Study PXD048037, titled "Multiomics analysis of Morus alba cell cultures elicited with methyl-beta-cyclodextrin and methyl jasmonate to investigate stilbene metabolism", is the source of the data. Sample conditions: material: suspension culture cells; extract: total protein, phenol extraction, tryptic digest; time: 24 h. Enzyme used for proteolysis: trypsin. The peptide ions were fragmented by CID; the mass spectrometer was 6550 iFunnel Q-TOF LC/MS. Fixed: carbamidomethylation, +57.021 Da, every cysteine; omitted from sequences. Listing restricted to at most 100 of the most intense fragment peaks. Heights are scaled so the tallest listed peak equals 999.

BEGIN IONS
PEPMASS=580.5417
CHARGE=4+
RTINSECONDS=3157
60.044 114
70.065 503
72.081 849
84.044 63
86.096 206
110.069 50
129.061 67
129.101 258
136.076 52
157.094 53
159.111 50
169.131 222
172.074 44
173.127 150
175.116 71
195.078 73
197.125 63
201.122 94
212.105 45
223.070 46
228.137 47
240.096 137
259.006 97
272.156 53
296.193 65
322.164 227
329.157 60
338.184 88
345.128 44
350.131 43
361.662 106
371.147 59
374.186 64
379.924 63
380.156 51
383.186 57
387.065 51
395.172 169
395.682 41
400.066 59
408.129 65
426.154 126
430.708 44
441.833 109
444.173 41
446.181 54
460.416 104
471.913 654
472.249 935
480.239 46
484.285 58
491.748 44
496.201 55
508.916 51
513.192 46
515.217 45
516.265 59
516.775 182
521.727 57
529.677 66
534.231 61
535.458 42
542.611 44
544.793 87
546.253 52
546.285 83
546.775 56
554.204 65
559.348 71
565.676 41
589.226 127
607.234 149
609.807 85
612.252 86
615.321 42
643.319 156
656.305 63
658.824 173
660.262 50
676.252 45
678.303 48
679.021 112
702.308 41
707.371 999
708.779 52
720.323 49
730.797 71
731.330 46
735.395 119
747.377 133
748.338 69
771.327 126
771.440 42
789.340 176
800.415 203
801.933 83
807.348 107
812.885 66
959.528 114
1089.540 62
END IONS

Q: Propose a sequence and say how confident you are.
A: EQADYISVPVEGPYKPAHYR (firm)

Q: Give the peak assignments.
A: y1 at 175.116; y2 at 338.184; y4 at 546.285; y5 at 643.319; y5 2+ at 322.164; y6 at 771.440; y8 2+ at 516.265; y9 2+ at 544.793; y12 2+ at 707.371; y12 3+ at 471.913; y14 2+ at 800.415; b4 at 444.173; b5 at 607.234; b6 at 720.323; b7 at 807.348; b2-H2O at 240.096; b4-H2O at 426.154; b5-H2O at 589.226; b6-H2O at 702.308; b7-H2O at 789.340; IS-CO internal at 173.127; IS internal at 201.122; imm. S at 60.044; imm. P at 70.065; imm. V at 72.081; imm. E-H2O at 84.044; imm. L/I at 86.096; imm. H at 110.069; imm. Y at 136.076; y12 3+ iso1 at 472.249

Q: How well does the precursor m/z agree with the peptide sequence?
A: That is an error of +2.0 ppm, since the calculated m/z is 580.5406.